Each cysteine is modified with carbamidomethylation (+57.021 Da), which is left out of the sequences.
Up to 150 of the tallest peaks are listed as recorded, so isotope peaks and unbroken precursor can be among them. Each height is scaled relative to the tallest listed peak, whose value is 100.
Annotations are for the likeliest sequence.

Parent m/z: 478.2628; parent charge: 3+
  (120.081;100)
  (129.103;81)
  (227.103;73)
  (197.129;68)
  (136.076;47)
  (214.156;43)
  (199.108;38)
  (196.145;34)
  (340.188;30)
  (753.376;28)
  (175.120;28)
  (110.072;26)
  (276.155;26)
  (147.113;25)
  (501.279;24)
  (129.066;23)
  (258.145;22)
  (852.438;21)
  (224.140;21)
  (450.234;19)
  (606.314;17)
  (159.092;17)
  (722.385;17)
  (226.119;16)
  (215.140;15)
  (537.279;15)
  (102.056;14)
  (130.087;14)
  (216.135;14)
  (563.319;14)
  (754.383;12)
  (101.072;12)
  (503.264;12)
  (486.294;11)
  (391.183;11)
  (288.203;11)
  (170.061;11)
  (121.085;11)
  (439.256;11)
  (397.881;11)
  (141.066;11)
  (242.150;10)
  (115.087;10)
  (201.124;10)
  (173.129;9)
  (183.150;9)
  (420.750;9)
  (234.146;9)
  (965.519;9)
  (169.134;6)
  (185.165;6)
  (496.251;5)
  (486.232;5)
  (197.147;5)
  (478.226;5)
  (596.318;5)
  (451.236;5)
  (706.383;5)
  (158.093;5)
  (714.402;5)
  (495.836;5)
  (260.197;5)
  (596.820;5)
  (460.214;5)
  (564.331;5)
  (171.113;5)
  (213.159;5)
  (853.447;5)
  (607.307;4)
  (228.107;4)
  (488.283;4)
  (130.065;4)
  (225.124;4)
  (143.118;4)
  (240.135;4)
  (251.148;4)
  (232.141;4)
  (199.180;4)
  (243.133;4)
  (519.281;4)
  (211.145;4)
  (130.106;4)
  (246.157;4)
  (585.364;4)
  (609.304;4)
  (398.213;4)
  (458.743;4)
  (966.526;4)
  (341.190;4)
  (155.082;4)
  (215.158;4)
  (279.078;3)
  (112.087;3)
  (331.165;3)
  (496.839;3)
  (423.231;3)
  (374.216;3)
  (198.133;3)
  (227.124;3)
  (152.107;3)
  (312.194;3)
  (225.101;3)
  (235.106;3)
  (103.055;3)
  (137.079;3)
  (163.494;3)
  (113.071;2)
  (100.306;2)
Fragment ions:
- y1 +K, 147.113
- y2 +E, 276.155
- y3 +D, 391.183
- y4 +K, 519.281
- y5 +S, 606.314
- y6 +F, 753.376
- y7 +V, 852.438
- y8 +I, 965.519
- y10^2 +PE, 596.318
- y10^3, 397.881
- b2 +QL, 242.150
- y1-H2O, 129.103
- y1-NH3, 130.087
- y2-H2O, 258.145
- y2-NH3^2, 130.065
- b2-H2O, 224.140
- b2-NH3, 225.124
- b4-H2O, 450.234
- b5-H2O, 563.319
- a1, 101.072
- a2, 214.156
- int(LPE), 340.188
- int(PEIV), 439.256
- imm(E), 102.056
- imm(F), 120.081
- imm(F) M+1, 121.085
- y1-H2O M+1, 130.106
- a2 M+1, 215.158
- int(LPE) M+1, 341.190
- y10^3 M+1, 398.213
- b4-H2O M+1, 451.236
- y10^2 M+1, 596.820
- y6 M+1, 754.383
- y7 M+1, 853.447
- y8 M+1, 966.526
Match: QLPEIVFSKDEK 0.99
Share of listed intensity explained: 45%
Protein match: Protein GPR107 (Gpr107, Q8BUV8)
Taxon: Mus musculus

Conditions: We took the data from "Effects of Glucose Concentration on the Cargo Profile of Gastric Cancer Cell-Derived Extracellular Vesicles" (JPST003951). Organism of origin: Mus musculus. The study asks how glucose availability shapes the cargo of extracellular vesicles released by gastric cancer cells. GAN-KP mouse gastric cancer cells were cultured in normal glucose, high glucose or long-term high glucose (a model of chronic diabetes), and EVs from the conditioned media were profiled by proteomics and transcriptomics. Protease: trypsin. The experiment used Q Exactive as its mass spectrometer.